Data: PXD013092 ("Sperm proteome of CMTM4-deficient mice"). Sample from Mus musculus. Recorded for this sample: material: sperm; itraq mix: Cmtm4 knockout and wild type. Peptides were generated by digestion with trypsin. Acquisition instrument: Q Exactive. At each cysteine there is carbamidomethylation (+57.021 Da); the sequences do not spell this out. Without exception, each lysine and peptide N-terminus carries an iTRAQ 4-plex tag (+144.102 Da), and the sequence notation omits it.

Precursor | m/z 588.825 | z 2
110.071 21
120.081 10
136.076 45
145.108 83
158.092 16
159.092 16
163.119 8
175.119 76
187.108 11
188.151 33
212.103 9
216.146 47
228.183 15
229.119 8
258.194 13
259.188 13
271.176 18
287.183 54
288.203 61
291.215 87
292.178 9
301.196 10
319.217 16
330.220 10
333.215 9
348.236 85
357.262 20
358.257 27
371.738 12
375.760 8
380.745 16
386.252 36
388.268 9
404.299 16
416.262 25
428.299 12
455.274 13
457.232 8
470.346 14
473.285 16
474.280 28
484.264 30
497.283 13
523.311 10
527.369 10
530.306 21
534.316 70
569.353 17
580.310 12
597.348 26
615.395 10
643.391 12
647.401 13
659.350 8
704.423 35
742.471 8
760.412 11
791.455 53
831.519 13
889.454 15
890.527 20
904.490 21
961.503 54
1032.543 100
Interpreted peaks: 175.119 [y(1)], 288.203 [y(2)], 580.310 [y(4)], 904.490 [y(7)], 961.503 [y(8)], 216.146 [b(1)], 484.264 [b(4)], 597.348 [b(5)], 760.412 [b(6)], 889.454 [b(7)], 158.092 [y(1)-NH3], 271.176 [y(2)-NH3], 188.151 [a(1)], 569.353 [a(5)], 136.076 [immonium Y], 145.108 [tag ion]
Peptide candidates:
1) AGPNIYELR, probability 99%
Chemical formula: C50[13C]3H85N14[15N]O15; Share of listed intensity explained: 35%; Taxon: Mus musculus; Order not shown by the fragments: P3-N4